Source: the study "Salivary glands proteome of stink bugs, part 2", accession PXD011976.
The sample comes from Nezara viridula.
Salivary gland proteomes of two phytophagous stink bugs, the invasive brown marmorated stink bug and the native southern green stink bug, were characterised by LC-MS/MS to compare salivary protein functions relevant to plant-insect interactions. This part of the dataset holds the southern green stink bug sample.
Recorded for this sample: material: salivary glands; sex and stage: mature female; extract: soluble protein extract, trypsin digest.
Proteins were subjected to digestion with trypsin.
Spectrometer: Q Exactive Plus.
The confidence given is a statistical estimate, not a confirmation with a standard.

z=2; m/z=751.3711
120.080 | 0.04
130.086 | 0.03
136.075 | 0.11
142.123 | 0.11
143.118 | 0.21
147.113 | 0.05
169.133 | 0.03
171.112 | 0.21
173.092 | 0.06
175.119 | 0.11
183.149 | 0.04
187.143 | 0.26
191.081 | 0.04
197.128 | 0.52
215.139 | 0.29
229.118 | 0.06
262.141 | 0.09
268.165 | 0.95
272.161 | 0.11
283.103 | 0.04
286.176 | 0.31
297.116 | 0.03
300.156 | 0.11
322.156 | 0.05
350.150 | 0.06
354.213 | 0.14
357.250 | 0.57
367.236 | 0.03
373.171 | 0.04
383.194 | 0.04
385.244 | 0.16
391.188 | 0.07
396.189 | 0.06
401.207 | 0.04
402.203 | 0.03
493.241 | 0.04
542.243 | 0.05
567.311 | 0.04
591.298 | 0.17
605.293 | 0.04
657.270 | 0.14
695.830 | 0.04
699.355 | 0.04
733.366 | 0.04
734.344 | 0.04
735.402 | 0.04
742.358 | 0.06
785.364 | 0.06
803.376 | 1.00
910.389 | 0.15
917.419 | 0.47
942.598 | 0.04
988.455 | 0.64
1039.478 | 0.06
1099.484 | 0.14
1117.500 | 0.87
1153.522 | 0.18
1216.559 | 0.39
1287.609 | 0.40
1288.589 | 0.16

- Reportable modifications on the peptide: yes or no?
  No, none to report.

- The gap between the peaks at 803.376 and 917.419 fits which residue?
  The match is asparagine (N): gap 114.043, residue mass 114.043.

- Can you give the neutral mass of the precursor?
  It comes to 1500.728 Da, via (m/z − 1.00728) × 2.

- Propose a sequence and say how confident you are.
  LTAVEANPDSLEDK (99%)

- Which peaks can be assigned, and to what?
  y1 at 147.113; y2 at 262.141; y5 at 591.298; y7 at 803.376; y8 at 917.419; y9 at 988.455; y10 at 1117.500; y11 at 1216.559; y12 at 1287.609; b2 at 215.139; b3 at 286.176; b4 at 385.244; y1-NH3 at 130.086; y3-H2O at 373.171; y7-H2O at 785.364; y10-H2O at 1099.484; b2-H2O at 197.128; b3-H2O at 268.165; b4-H2O at 367.236; b6-H2O at 567.311; a2 at 187.143; a4 at 357.250; int(AV-CO) at 143.118; int(AV) at 171.112; int(TA) at 173.092; int(VE) at 229.118; int(TAV) at 272.161; int(AVE) at 300.156; int(PDSLE) at 542.243; int(PDSLED) at 657.270

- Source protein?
  Transport and Golgi organization protein 1 (NEZAVI_LOCUS14855, A0A9P0HSU4), residues 716 to 729.